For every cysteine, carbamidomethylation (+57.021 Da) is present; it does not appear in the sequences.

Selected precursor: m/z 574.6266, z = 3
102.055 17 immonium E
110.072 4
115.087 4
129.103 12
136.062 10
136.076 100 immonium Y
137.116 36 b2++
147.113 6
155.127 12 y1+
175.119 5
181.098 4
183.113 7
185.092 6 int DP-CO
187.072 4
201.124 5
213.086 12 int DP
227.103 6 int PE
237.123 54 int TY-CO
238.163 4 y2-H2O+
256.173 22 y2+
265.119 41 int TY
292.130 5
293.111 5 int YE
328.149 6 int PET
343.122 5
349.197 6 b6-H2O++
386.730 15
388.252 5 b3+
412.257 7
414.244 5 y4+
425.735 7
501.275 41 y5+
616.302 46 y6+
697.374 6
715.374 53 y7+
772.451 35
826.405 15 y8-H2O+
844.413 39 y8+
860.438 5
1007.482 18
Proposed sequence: K(+8)K(+8)DPETYEVDSGTTK(+8)
Confidence: 0.99
Elemental formula: C54[13C]18H116N12[15N]6O29
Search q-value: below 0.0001
Species: Homo sapiens
Order taken from the database: P4-Y7, G12-T13

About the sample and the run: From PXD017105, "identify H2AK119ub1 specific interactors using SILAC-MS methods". Material from Homo sapiens was analysed. SILAC-labelled 293T nuclear extract; pull-down with biotinylated H2A or H2AK119ub1 mononucleosomes on streptavidin beads; light and heavy eluates combined, in-gel digested; nano-LC-MS/MS on Easy nLC 1000 with Q Exactive. Experimental condition: strain: HEK293T; material: nuclear extract pull-down; extract: mononucleosome pull-down, in-gel digest; bait: H2AK119ub1 mononucleosome and unmodified H2A mononucleosome mixed. Proteins were subjected to digestion with trypsin. Spectra were acquired by HCD fragmentation; the instrument was Q Exactive.